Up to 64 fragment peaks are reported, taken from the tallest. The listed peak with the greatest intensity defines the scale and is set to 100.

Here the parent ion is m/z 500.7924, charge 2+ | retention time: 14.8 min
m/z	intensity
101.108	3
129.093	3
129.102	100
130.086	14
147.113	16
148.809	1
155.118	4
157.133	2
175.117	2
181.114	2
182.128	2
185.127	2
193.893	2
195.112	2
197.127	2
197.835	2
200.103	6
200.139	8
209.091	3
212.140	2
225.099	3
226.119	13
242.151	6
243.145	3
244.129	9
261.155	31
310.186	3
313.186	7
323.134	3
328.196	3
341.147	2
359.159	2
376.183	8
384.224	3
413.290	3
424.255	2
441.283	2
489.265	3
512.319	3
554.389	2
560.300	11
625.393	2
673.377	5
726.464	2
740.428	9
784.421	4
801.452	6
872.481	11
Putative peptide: KAQIALDNK
Confidence: 99%
PTMs: none | Molecular formula: C43H77N13O14 | Monoisotopic mass: 999.5713 Da | Explained intensity: 85% | Backbone bonds with an ion: 8 of 8 | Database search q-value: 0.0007 | Neutral mass: 999.570 Da | Stretches of unproven order: none
Fragment annotation: 101.11: a_1, 129.10: y_1-H2O, 130.09: y_1-NH3, 147.11: y_1, 157.13: internal IA-CO, 182.13: b_2-H2O, 185.13: internal IA, 200.10: internal AQ, 200.14: b_2, 212.14: b_4-H2O(2+), 242.15: internal QI, 243.15: y_2-H2O, 244.13: y_2-NH3, 261.16: y_2, 310.19: b_3-H2O, 313.19: internal AQI, 328.20: b_3, 359.16: y_3-NH3, 376.18: y_3, 384.22: internal AQIA, 424.26: b_4-NH3, 441.28: b_4, 489.27: y_4, 512.32: b_5, 560.30: y_5, 625.39: b_6, 673.38: y_6, 740.43: b_7, 784.42: y_7-NH3, 801.45: y_7, 872.48: y_8

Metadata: The sample was taken from Prorocentrum donghaiense. Conditions of this sample: material: cells (field phytoplankton); setting: coastal sea, dinoflagellate bloom area; extract: tryptic peptides, high-pH reversed-phase fraction. Enzymatic digestion was performed using trypsin. Instrument: Q Exactive HF (fragmentation by HCD).